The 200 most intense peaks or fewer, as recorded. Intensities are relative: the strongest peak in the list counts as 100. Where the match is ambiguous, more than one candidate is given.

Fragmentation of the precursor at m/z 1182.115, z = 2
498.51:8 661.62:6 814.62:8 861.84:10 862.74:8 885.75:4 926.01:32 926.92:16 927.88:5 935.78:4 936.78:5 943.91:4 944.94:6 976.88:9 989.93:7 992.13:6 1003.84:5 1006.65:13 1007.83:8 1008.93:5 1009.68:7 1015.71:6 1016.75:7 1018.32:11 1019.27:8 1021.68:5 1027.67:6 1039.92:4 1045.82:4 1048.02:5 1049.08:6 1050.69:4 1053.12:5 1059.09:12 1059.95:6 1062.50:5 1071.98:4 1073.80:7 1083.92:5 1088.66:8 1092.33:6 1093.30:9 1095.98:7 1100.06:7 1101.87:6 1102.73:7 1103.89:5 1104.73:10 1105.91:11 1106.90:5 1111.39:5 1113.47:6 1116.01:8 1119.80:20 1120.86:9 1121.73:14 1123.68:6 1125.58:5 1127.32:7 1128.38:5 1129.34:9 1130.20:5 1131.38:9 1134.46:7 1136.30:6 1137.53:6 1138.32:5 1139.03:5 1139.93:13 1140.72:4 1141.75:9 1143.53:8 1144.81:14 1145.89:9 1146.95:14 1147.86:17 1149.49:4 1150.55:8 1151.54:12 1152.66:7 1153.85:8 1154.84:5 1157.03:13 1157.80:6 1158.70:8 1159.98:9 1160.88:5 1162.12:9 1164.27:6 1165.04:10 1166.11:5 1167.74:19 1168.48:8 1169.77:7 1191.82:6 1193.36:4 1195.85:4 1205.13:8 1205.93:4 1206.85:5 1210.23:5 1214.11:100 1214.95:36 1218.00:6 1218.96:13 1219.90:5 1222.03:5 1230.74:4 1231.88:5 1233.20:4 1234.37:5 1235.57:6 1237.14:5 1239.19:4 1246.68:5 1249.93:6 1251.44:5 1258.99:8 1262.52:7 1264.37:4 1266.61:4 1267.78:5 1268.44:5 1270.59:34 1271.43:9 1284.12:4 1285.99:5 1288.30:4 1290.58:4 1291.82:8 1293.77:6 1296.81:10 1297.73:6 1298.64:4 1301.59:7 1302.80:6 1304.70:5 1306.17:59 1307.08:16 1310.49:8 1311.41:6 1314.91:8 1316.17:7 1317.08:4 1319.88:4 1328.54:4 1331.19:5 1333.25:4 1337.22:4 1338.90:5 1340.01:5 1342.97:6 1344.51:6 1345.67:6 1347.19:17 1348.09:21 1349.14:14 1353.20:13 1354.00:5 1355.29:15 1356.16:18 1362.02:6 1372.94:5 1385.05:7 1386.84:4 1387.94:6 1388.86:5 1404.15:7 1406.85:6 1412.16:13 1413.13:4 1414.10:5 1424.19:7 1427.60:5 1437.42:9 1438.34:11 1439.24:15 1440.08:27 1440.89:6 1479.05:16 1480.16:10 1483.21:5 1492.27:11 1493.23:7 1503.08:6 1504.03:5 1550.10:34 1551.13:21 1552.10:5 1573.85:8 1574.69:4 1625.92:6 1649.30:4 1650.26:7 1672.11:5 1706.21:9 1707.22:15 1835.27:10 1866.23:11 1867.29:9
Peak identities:
498.51	y4+
661.62	y5+
814.62	b8+
861.84	y7+
885.75	b9+
976.88	y8+
1016.75	b10+
1105.91	y9+
1106.90	y9+ 13C
1218.96	y10+
1219.90	y10+ 13C
1258.99	b12+
1348.09	y11+
1349.14	y11+ 13C
1387.94	b13+
1388.86	b13+ 13C
1479.05	y12+
1480.16	y12+ 13C
1503.08	b14+
1504.03	b14+ 13C
1550.10	y13+
1551.13	y13+ 13C
1706.21	y15+
1835.27	y16+
1866.23	b17+
1867.29	b17+ 13C
Best candidate: SKEALEGVAMELEDSLYPLLR - high, 90%
Calculated monoisotopic mass: 2362.2090 Da | Matched intensity: 16% | Bonds covered: 11 of 20 | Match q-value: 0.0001 | Neutral mass: 2362.215 Da | Order not shown by the fragments: S1-L5, G7-V8, S15-L16, P18-R21

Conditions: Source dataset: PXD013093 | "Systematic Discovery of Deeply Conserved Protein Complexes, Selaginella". This one is from Selaginella moellendorffii. The sample: run type: fraction series; material: green tissue; extract: native protein extract, size exclusion chromatography; fraction: SEC fraction 26. The digesting enzyme was trypsin. Spectra from Orbitrap Fusion Lumos. The fragment scans are low resolution (about ±0.5 m/z).